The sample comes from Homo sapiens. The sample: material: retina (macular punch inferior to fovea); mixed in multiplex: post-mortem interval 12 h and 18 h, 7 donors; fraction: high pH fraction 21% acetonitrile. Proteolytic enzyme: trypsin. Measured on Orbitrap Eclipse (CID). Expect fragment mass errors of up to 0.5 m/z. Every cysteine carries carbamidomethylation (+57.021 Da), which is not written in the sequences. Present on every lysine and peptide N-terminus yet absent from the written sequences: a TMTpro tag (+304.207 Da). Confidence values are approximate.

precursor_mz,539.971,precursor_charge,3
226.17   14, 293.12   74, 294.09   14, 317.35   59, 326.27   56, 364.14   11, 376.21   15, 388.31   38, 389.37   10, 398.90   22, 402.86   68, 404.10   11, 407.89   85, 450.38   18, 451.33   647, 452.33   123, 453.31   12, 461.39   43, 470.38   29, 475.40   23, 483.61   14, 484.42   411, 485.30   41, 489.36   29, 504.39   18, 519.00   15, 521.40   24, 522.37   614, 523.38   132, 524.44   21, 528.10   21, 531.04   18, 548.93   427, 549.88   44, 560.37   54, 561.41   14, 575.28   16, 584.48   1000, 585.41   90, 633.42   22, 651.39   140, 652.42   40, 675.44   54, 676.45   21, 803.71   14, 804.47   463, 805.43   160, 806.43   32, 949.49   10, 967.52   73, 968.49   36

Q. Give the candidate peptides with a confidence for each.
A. ALADEYEAK (prob. 0.99)

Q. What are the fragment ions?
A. 584.48: b8 2+ | 451.33: y1 | 522.37: y2 | 804.47: b5 | 548.93: b7 2+ | 484.42: b6 2+ | 805.43: b5 isotope | 651.39: y3 | 523.38: y2 isotope | 452.33: y1 isotope | 407.89: y4 2+ | 967.52: b6 | 402.86: b5 2+ | 326.27: y3 2+ | 675.44: b4 | 560.37: b3 | 461.39: a2 | 652.42: y3 isotope | 968.49: b6 isotope | 489.36: b2 | 475.40: b6-H2O 2+ | 633.42: y3-H2O | 398.90: y4-H2O 2+ | 676.45: b4 isotope | 561.41: b3 isotope

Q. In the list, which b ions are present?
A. b2, b3, b4, b5, b6, b7 and b8.

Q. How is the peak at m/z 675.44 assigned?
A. m/z 675.44 is identified as b4, representing the first 4 residues (ALAD), charge 1+.

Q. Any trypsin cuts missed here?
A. There are none.